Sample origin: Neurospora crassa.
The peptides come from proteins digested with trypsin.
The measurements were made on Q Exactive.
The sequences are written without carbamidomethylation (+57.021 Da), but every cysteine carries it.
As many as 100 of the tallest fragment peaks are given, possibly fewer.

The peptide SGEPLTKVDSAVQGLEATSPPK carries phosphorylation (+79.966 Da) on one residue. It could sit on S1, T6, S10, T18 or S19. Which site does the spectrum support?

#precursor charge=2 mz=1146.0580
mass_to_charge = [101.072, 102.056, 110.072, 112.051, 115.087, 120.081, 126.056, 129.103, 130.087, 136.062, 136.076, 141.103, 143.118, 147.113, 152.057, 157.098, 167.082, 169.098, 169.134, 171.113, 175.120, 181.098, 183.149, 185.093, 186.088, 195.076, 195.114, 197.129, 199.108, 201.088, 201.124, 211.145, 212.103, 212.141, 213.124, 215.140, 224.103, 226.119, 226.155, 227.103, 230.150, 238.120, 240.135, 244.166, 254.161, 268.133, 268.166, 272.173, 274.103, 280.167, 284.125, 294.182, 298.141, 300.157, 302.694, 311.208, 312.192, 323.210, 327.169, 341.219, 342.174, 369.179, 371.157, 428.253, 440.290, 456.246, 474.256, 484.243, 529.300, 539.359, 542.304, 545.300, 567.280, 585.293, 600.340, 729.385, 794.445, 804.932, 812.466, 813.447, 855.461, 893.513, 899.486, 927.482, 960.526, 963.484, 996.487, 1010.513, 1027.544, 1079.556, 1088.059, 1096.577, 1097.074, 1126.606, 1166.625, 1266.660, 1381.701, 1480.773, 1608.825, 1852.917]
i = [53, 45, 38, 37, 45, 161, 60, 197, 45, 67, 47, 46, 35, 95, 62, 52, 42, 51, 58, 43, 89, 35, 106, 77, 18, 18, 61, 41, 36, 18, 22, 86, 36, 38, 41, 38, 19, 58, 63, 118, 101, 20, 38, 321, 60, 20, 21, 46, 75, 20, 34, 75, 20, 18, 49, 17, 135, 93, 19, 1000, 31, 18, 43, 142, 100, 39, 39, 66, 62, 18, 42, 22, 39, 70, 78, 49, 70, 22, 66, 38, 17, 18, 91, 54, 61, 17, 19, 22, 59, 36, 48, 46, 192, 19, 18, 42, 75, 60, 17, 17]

The answer is S10, corresponding to SGEPLTKVDS[Phospho]AVQGLEATSPPK. There is a fit between b6 at 585.293, b8 at 812.466 and b9 at 927.482 and S10, and none between b6 at 585.293, b8 at 812.466 and b9 at 927.482 and T6. It is S10, and not T18, that fits y5 at 529.300, y6 at 600.340 and y9 at 899.486. The modification must be on S10, not on S1, to fit b3 at 274.103, b6 at 585.293 and b8 at 812.466.

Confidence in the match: 99%
Ion assignments: 341.22 y3, 244.17 y2, 129.10 y1-H2O, 1097.07 precursor-H3PO4^2, 428.25 y4, 312.19 int PLT, 227.10 int EP, 183.15 int PL-CO, 230.15 int TK, 440.29 int PLTK, 147.11 y1, 323.21 y3-H2O, 899.49 y9, 211.15 int PL, 600.34 y6, 185.09 int SP, 1381.70 y14-H3PO4, 274.10 b3, 294.18 int PLT-H2O, 585.29 b6, 794.45 b8-H2O, 812.47 b8, 484.24 b5, 226.16 y2-H2O, 529.30 y5, 960.53 y19-H3PO4^2, 195.11 int PP, 1480.77 y15-H3PO4, 1027.54 y10, 927.48 b9, 101.07 Q immonium, 157.10 int SP-CO, 729.39 y7, 130.09 y1-NH3, 102.06 E immonium, 171.11 int AV, 371.16 b4, 167.08 int SP-H2O, 1266.66 y13-H3PO4, 197.13 int LT-H2O, 567.28 b6-H2O, 456.25 a5, 215.14 int LT, 212.14 int TK-H2O, 199.11 int EP-CO, 143.12 int AV-CO, 284.13 int GEP, 1010.51 y10-NH3, 804.93 y16-H3PO4^2, 1126.61 y11, 186.09 int QG, 1166.63 b12-H3PO4, 300.16 int GLE, 539.36 int PLTKV, 201.09 int EA, 1852.92 b19-H3PO4, 855.46 y17-H3PO4^2